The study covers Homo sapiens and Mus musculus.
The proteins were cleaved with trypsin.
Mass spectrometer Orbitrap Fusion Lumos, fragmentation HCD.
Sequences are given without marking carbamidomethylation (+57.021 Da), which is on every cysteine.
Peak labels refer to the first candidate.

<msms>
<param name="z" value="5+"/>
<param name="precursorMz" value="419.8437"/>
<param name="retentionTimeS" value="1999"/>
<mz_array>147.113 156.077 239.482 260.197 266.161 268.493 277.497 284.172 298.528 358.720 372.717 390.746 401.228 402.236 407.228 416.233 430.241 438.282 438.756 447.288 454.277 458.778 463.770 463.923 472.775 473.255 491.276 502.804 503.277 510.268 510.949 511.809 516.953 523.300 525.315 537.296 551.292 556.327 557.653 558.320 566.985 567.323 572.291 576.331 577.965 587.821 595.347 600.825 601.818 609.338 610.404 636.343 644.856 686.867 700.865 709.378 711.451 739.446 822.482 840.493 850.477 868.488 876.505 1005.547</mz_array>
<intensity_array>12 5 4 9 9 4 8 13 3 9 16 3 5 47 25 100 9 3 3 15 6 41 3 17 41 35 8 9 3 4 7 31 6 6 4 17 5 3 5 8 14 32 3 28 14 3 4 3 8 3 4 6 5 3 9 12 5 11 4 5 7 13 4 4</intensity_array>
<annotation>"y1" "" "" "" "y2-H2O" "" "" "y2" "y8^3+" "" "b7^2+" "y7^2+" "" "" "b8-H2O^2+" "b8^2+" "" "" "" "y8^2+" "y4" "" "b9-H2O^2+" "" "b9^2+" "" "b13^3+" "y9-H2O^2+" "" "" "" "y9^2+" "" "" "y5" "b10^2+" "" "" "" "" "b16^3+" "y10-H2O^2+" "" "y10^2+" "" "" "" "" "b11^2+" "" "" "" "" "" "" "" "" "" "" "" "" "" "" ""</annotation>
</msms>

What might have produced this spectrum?
1. VRAGRGFSLEELRVAGIHK (prob. 99%)